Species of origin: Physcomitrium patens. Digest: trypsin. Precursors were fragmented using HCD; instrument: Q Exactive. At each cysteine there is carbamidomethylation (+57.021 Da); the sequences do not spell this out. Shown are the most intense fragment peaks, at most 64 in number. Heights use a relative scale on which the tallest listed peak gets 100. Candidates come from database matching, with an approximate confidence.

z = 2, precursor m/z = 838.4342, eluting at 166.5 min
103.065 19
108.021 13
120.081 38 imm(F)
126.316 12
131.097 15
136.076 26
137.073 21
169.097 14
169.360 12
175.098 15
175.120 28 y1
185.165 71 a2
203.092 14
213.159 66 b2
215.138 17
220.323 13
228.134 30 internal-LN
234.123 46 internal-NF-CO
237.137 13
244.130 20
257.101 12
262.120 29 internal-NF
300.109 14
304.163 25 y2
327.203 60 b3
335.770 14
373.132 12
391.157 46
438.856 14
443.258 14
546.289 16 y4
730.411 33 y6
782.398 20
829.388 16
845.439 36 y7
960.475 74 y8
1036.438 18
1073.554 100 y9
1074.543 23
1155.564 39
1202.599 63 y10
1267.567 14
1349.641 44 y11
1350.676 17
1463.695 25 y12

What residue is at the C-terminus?
Arginine, written R.

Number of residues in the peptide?
Length: 14 residues.

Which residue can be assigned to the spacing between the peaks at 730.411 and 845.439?
A difference of 115.028 is observed; it matches aspartate (D), residue mass 115.027.

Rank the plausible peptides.
VLNFEIDDAILEER
Probability: 99%

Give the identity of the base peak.
The annotation at m/z 1073.554 is y9, which stands for the last 9 residues (IDDAILEER), charge 1+.

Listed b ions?
b2 and b3.

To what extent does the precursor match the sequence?
Against the calculated m/z of 838.4305, the error is +4.4 ppm.

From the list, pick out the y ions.
y1, y2, y4, y6, y7, y8, y9, y10, y11 and y12.